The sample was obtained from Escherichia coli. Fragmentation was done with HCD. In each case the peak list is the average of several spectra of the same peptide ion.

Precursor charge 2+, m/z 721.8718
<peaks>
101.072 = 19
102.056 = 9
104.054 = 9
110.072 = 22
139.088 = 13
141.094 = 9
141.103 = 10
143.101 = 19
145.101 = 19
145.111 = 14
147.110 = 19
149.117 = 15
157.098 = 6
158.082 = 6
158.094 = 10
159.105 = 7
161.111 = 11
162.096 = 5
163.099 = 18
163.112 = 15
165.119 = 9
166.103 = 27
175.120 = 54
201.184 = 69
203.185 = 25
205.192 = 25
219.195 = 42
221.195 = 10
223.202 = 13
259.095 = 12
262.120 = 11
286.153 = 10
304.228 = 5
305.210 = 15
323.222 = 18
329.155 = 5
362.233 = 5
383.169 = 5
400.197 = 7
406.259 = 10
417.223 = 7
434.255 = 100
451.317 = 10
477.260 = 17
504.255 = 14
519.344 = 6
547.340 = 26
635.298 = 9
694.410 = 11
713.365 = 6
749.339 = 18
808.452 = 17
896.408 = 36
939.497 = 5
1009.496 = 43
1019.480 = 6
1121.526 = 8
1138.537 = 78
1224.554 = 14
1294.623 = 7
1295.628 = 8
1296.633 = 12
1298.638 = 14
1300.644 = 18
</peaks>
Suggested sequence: (+304.21)-EIFNMSNQR - 99%
Theoretical neutral mass: 1441.7291 Da
Cleavages seen: 7 of 8
From protein: Flavohemoprotein (hmp, P24232)
Taxon: Escherichia coli
Annotated peaks: 434.26 b1, 175.12 y1, 1009.50 y8, 896.41 y7, 547.34 b2, 101.07 imm. Q, 749.34 y6, 808.45 b4, 305.21 intact tag, 504.26 y4, 694.41 b3, 158.09 y1-NH3, 286.15 y2-NH3, 406.26 a1, 635.30 y5, 102.06 imm. E, 104.05 imm. M, 417.22 y3, 400.20 y3-NH3, 713.37 prec-NH3 2+, 519.34 a2, 939.50 b5